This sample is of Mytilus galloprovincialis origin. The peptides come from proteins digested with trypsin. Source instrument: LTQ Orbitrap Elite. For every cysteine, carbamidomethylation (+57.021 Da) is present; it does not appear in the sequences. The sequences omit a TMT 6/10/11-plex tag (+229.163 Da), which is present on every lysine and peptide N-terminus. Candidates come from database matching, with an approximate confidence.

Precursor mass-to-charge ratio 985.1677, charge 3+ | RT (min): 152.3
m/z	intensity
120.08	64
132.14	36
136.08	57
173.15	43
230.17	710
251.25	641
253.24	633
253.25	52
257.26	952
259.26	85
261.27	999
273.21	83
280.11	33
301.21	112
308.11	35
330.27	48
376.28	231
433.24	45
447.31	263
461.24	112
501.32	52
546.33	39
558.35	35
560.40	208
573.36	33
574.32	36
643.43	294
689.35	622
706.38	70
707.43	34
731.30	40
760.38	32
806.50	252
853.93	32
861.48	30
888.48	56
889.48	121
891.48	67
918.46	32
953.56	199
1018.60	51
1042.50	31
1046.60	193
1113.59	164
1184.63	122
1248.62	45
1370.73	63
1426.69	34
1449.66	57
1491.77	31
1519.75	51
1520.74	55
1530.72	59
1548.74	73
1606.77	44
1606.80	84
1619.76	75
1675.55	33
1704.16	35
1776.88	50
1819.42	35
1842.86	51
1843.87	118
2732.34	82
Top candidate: ACLDKPSCESVACFYM(+15.99)LAK
Probability: 0.99
Calculated monoisotopic mass: 2952.4826 Da | Mass error: -0.5 ppm | Bond coverage: 13 of 18 | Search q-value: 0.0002 | Measured neutral mass: 2952.481 Da
Ions assigned:
120.08	64	immonium F
132.14	36	?
136.08	57	immonium Y
173.15	43	?
230.17	710	whole tag
251.25	641	?
253.24	633	?
253.25	52	?
257.26	952	?
259.26	85	?
261.27	999	?
273.21	83	a(1)
280.11	33	?
301.21	112	b(1)
308.11	35	?
330.27	48	?
376.28	231	y(1)
433.24	45	a(2)
447.31	263	y(2)
461.24	112	b(2)
501.32	52	?
546.33	39	a(3)
558.35	35	?
560.40	208	y(3)
573.36	33	?
574.32	36	b(3)
643.43	294	y(4)-CH4SO
689.35	622	b(4)
706.38	70	?
707.43	34	y(4)
731.30	40	?
760.38	32	b(9)²⁺
806.50	252	y(5)-CH4SO
853.93	32	?
861.48	30	?
888.48	56	?
889.48	121	?
891.48	67	?
918.46	32	?
953.56	199	y(6)-CH4SO
1018.60	51	?
1042.50	31	b(14)²⁺
1046.60	193	b(5)
1113.59	164	y(7)-CH4SO
1184.63	122	y(8)-CH4SO
1248.62	45	y(8)
1370.73	63	y(10)-CH4SO
1426.69	34	?
1449.66	57	?
1491.77	31	a(9)
1519.75	51	b(9)
1520.74	55	b(9)+i
1530.72	59	?
1548.74	73	?
1606.77	44	?
1606.80	84	b(10)
1619.76	75	?
1675.55	33	?
1704.16	35	?
1776.88	50	?
1819.42	35	?
1842.86	51	?
1843.87	118	?
2732.34	82	?